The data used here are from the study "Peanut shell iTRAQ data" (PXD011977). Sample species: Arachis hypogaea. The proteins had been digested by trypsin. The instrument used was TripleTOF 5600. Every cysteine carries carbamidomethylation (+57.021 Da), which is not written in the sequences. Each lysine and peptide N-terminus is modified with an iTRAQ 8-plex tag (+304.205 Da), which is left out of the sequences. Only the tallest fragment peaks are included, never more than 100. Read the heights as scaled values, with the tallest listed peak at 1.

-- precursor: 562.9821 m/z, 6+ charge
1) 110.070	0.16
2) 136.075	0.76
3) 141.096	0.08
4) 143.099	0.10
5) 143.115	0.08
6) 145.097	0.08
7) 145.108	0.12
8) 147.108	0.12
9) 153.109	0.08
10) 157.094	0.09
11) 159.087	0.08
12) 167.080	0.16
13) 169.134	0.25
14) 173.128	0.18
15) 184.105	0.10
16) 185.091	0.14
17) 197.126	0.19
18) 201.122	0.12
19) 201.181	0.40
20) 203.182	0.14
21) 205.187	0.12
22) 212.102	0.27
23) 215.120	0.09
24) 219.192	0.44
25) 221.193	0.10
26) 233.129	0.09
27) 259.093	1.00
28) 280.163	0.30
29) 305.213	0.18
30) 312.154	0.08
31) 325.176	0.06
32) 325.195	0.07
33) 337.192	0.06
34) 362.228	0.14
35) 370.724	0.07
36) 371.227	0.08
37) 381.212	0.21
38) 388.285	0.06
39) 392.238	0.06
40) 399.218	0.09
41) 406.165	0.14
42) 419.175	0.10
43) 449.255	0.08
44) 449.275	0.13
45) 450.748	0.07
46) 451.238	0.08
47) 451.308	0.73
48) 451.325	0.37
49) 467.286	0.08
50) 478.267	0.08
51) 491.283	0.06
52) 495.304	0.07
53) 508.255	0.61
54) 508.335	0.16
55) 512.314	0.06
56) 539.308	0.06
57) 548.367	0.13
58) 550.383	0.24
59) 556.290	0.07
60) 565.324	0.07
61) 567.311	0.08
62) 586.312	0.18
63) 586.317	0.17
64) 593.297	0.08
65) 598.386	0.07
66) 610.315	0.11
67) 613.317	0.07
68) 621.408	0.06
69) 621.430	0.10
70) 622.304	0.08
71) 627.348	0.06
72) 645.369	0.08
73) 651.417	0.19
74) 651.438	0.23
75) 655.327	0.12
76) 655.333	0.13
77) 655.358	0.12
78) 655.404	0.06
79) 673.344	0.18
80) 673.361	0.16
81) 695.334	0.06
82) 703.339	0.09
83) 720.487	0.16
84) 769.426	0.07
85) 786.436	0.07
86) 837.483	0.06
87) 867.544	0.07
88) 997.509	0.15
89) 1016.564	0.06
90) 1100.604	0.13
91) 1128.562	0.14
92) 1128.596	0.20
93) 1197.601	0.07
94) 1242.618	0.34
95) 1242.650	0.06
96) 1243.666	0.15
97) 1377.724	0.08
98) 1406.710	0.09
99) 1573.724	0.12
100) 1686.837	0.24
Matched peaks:
451.325 y1
550.383 y2
651.438 y3
362.228 b1
449.275 b2
586.317 b3
673.361 b4
786.436 b5
450.748 b6(2+)
508.255 b7(2+)
1128.596 b8
1242.650 b9
655.358 b4-18
997.509 b7-18
556.290 b8-17(2+)
613.317 b9-17(2+)
645.369 a4
1100.604 a8
312.154 DPV internal
110.070 Imm-H
136.075 Imm-Y
305.213 whole tag
Proposed peptides:
* GSHSINDLNYPSITLPNLGLDPVTVK (confidence 90%)
Mods: only the fixed ones; Elemental formula: C137[13C]14H246N38[15N]2O46; Calculated mass: 3371.8550 Da; Mass error: -1.8 ppm; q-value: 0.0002; Species: Arachis hypogaea; Neutral mass: 3371.849 Da